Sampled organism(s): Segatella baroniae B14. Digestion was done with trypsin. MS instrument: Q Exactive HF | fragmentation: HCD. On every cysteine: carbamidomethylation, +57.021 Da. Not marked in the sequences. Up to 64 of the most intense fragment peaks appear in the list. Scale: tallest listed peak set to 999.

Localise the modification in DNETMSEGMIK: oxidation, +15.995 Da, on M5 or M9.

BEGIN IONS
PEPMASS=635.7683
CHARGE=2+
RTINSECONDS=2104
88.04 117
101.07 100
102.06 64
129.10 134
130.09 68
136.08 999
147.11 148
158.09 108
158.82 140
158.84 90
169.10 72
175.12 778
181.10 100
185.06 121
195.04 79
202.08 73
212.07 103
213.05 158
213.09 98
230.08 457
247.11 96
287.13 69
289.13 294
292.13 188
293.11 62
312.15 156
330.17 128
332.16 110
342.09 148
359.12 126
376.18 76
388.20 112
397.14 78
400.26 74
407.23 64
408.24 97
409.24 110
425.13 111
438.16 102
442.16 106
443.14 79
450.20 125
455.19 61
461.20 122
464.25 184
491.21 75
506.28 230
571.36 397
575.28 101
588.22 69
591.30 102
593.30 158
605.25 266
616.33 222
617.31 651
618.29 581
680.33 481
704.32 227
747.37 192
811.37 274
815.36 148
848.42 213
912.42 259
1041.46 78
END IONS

Take y_4 at 464.25, y_5 at 593.30 and y_6 at 680.33: this evidence fits M9 and not M5. Site assignment: M9 (DNETMSEGM(ox)IK).

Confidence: 0.99
Fragment ions: 88.04 is a_1 | 102.06 is imm E | 129.10 is y_1-H2O | 130.09 is y_1-NH3 | 147.11 is y_1 | 202.08 is a_2 | 212.07 is b_2-H2O | 213.05 is b_2-NH3 | 230.08 is b_2 | 342.09 is b_3-NH3 | 359.12 is b_3 | 400.26 is y_4-CH4SO | 407.23 is y_3 | 442.16 is b_4-H2O | 443.14 is b_4-NH3 | 464.25 is y_4 | 575.28 is y_5-H2O | 593.30 is y_5 | 616.33 is y_6-CH4SO | 680.33 is y_6 | 747.37 is y_7-CH4SO | 811.37 is y_7 | 848.42 is y_8-CH4SO | 912.42 is y_8 | 1041.46 is y_9